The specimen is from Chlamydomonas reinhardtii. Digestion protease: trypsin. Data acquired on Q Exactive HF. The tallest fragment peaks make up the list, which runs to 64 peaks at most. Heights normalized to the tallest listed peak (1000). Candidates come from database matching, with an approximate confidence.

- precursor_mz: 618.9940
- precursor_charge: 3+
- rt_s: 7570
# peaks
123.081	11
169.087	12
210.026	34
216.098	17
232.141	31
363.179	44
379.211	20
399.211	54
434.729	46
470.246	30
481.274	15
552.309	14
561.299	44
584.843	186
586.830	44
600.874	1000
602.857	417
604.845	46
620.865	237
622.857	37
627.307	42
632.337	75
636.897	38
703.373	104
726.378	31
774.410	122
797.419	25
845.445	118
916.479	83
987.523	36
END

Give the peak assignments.
ion	m/z
b2	216.098
y2	232.141
int(PAVAAA)	481.274
y5	561.299
b7	627.307
y6	632.337
y7	703.373
b8	726.378
y8	774.410
b9	797.419
y9	845.445
y10	916.479
y11	987.523

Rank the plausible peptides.
TNATAPAVAAAAAAAATLDGR [confident, 99%]